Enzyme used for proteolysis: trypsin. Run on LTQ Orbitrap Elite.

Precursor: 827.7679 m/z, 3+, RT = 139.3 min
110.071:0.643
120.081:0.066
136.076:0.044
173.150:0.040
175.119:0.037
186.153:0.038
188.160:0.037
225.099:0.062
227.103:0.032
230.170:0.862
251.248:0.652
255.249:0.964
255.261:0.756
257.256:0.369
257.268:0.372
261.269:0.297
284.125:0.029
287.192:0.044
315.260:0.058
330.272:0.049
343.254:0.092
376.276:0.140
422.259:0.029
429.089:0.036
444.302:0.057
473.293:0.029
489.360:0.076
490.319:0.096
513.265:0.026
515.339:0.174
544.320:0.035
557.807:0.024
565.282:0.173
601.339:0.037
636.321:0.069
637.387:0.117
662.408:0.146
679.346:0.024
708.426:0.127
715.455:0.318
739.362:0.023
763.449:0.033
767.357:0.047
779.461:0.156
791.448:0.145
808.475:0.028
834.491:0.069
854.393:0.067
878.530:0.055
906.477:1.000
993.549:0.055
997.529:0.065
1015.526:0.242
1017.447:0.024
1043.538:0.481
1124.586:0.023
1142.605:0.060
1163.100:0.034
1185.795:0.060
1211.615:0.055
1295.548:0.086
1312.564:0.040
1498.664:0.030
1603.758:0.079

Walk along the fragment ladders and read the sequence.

Converting the precursor at m/z 827.7679 (3+) to neutral mass gives 2480.282 Da.

The y ladder begins at 19.018 (water plus a proton) and is read from the C-terminus:
y1 376.276: +357.258 = K(+229.16)
y2 490.319: +114.043 = N
y3 637.387: +147.068 = F
y4 708.426: +71.039 = A
y5 779.461: +71.035 = A
y6 878.530: +99.069 = V
y7 993.549: +115.019 = D
From the last y ion up to MH+: 1487.74 = a gap (residues unknown)

b series (read from the N-terminus; start 1.007, a proton):
b1 343.254: +342.247 = L/I with the terminal +229.16
b2 444.302: +101.048 = T
b3 515.339: +71.037 = A
b4 662.408: +147.069 = F
b5 791.448: +129.040 = E
b6 906.477: +115.029 = D
b7 1043.538: +137.061 = H
b8 1142.605: +99.067 = V
b? 1603.758: +461.153 = a gap (residues unknown)

Across the two ladders, b 1142.605 to the complement of y 993.549: 346.14 = a gap (residues unknown)

These steps get as far as (tmt)-LTAFEDHV(346.14 Da)DVAAFNK(tmt), leaving the gaps open. Leu and Ile weigh the same, so both are written L.

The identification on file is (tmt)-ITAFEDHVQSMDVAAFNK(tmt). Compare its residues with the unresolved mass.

346.14 = QSM (calculated 346.131)
Whole peptide: calculated 2480.278 Da, measured 2480.282.

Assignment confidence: firm
Matched peaks:
immonium H	110.071
immonium F	120.081
whole tag	230.170
a1	315.260
b1	343.254
y1	376.276
b2	444.302
y2-NH3	473.293
y2	490.319
b7-H2O^2	513.265
b3	515.339
y3	637.387
b4	662.408
b10^2	679.346
y4	708.426
y5	779.461
b5	791.448
y6	878.530
b6	906.477
y7	993.549
b7	1043.538
b8	1142.605
b12	1603.758
Apparently also in the isolation window: (tmt)-GYDAMSYYDK(tmt)IPELK(tmt), 3+, precursor 827.45. Ions: y2 489.360, b3 565.282, b4 636.321, y4 715.455, b5 767.357, b6 854.393, y6 1185.795, b9 1295.548